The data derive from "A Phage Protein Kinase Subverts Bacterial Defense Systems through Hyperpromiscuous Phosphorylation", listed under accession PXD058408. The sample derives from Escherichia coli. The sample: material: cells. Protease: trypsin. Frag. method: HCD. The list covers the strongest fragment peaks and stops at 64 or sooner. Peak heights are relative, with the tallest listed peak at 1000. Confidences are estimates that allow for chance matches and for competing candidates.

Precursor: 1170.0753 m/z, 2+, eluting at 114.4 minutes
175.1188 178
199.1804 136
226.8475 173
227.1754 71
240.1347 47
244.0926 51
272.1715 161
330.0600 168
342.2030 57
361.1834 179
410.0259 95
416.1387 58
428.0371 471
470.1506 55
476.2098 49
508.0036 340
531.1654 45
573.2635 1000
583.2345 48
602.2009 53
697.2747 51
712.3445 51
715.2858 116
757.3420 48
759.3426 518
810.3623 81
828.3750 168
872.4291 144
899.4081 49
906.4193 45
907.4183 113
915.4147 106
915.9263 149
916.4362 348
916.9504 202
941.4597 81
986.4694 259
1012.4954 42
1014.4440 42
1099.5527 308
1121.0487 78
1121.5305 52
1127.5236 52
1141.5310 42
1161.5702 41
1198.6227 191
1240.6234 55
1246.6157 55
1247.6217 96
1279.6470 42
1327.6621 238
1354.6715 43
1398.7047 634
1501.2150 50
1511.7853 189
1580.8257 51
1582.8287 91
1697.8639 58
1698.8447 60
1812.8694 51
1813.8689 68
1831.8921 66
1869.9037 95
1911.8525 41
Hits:
* LIDQGDDAIAEVLNLWPDADR (very high, 99%)
Matched intensity: 59%; Cleavages seen: 18 of 20; Protein: Dual-action ribosomal maturation protein DarP (darP, P0A8X1); Location: 125-145; Neutral mass: 2338.136 Da
Fragment assignments: 175.1188: y1, 199.1804: a2, 227.1754: b2, 244.0926: internal DQ, 342.2030: b3, 361.1834: y3, 416.1387: internal DQGD, 476.2098: y4, 573.2635: y5, 757.3420: b7, 759.3426: y6, 810.3623: b8-H2O, 828.3750: b8, 872.4291: y7, 941.4597: b9, 986.4694: y8, 1012.4954: b10, 1099.5527: y9, 1141.5310: b11, 1161.5702: parent-NH3 2+, 1198.6227: y10, 1327.6621: y11, 1398.7047: y12, 1511.7853: y13, 1580.8257: b15, 1582.8287: y14, 1697.8639: y15, 1812.8694: y16, 1813.8689: y16 M+1, 1869.9037: y17